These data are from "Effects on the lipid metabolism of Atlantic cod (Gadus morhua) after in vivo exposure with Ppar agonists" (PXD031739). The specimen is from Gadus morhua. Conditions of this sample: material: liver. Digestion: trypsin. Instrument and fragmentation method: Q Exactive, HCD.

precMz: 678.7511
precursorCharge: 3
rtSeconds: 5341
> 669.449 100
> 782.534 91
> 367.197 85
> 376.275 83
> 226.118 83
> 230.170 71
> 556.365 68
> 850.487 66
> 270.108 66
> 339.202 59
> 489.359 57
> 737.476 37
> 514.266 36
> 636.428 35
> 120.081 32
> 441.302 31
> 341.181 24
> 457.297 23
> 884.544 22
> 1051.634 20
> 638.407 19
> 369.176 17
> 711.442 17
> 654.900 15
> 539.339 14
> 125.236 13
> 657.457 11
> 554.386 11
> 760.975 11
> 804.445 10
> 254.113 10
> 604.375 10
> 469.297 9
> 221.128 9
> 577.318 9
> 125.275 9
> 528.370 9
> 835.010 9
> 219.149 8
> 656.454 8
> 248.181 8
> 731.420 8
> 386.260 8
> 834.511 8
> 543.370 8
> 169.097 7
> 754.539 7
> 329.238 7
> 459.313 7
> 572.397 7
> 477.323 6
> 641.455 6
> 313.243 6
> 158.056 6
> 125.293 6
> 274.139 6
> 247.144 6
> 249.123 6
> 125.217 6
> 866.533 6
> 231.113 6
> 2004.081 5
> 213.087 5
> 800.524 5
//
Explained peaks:
376.275 → y1 +K(+229.16)
489.359 → y2 +I
636.428 → y3 +F
737.476 → y4 +T
884.544 → y5 +F
329.238 → b1 +(+229.16)-V
386.260 → b2 +G
457.297 → b3 +A
556.365 → b4 +V
669.449 → b5 +L
782.534 → b6 +L
1051.634 → b9 +PGD
866.533 → y5-H2O
528.370 → a4
641.455 → a5
754.539 → a6
219.149 → int. VF-CO
221.128 → int. FT-CO
231.113 → int. FT-H2O
247.144 → int. VF
249.123 → int. FT
270.108 → int. PGD
369.176 → int. PGDV
120.081 → immonium F
230.170 → tag ion
Candidates:
- (+229.16)-VGAVLLPGDVFTFIK(+229.16) - firm, 99%
Elemental formula: C93[13C]8H162N18[15N]2O23
Calculated monoisotopic mass: 2033.2331 Da
Error: -0.8 ppm
Matched intensity: 54%
Source protein: Exosome complex component RRP40 (exosc3, A0A8C4Z5G8)
Protein positions: 9-23
Precursor neutral mass: 2033.231 Da